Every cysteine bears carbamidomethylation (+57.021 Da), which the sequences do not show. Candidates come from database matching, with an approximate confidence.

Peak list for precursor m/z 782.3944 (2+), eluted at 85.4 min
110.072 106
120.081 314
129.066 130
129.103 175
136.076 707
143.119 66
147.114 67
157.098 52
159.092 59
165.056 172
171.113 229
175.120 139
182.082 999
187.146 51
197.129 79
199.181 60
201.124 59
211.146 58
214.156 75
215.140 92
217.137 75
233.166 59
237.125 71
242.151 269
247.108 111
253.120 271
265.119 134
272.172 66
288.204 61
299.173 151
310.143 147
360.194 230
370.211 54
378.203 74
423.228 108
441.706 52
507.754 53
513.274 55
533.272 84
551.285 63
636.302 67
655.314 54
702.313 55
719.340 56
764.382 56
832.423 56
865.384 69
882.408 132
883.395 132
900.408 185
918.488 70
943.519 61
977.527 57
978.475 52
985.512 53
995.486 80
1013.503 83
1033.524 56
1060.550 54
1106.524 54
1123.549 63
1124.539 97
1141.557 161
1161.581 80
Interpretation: YTIYNSTGIQIGAY
Conf.: 99%
Modifications: none | Elemental formula: C72H106N16O23 | Calculated mass: 1562.7617 Da | Mass error: +8.0 ppm | Matched intensity: 66% | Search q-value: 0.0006 | From protein: Receptor-interacting serine/threonine-protein kinase 1 (RIPK1, Q13546) | Organism: Homo sapiens | Precursor neutral mass: 1562.774 Da | Specificity: one end was not made by the enzyme | Order taken from the database: Y1-T2, Y4-N5, S6-G8
Identified fragments:
y(1)+ 182.082
y(2)+ 253.120
y(3)+ 310.143
y(4)+ 423.228
y(5)+ 551.285
b(2)+ 265.119
b(3)+ 378.203
b(5)+ 655.314
b(8)+ 900.408
b(9)+ 1013.503
b(10)+ 1141.557
b(2)-H2O+ 247.108
b(3)-H2O+ 360.194
b(8)-H2O+ 882.408
b(8)-NH3+ 883.395
b(9)-H2O+ 995.486
b(10)-H2O+ 1123.549
b(10)-NH3+ 1124.539
a(2)+ 237.125
internal GA 129.066
internal GI-CO 143.119
internal GI 171.113
internal TI-CO 187.146
internal TI-H2O 197.129
internal IQ-CO 214.156
internal TI 215.140
internal IQ 242.151
internal GIQ 299.173
internal QIGA 370.211
Imm-Y 136.076

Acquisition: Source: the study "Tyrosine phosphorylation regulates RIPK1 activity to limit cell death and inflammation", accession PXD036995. Sample from Homo sapiens. Sample conditions: strain: HEK293T; material: cells; genotype: overexpression of Flag-tagged human RIPK1; treatment: anti-Flag pull-down of Flag-RIPK1; extract: anti-Flag immunoprecipitate, in-gel tryptic digest. Enzyme used for proteolysis: trypsin. Fragment spectra were generated by HCD and measured on Orbitrap Fusion.